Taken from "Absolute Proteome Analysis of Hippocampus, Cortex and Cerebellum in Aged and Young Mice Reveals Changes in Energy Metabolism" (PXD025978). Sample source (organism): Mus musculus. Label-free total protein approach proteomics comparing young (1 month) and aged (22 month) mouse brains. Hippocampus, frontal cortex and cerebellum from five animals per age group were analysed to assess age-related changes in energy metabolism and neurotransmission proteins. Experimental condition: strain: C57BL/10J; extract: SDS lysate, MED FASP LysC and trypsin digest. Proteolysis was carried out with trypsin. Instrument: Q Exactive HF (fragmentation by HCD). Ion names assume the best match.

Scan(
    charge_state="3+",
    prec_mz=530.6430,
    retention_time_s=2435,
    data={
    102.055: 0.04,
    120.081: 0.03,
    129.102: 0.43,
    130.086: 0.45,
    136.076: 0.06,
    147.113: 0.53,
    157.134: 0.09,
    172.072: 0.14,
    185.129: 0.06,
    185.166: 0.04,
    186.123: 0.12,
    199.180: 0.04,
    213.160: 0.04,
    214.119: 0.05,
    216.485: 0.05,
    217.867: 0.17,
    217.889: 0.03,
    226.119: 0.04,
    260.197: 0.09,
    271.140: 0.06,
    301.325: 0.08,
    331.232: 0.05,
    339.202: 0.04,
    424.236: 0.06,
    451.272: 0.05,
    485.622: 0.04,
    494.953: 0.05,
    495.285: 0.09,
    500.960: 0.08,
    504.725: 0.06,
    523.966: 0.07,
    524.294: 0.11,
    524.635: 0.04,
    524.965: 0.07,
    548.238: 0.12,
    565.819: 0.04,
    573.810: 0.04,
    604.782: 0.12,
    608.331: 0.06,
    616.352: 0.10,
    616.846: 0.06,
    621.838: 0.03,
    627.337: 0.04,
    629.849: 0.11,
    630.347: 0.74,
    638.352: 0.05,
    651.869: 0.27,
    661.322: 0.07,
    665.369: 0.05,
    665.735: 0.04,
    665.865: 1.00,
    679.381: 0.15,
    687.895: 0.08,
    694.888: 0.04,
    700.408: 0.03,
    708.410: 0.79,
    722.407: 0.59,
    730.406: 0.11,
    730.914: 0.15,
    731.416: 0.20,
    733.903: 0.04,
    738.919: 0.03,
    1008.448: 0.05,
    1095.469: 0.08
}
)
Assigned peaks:
147.113 → y1
260.197 → y2
331.232 → y3
738.919 → y13^2
185.129 → b2
451.272 → b8^2
630.347 → b11^2
665.865 → b12^2
722.407 → b13^2
129.102 → y1-18
130.086 → y1-17
694.888 → y12-17^2
730.406 → y13-17^2
621.838 → b11-17^2
157.134 → a2
524.635 → p-18^3
524.965 → p-17^3
102.055 → immonium E
136.076 → immonium Y
Suggested sequence: LALRYAGRQTEALK (firm)
Formula: C70H120N22O20; Calculated mass: 1588.9049 Da; Error: +1.4 ppm; Intensity explained: 52%; Bond coverage: 6 of 13; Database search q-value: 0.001; Species: Mus musculus; Measured neutral mass: 1588.907 Da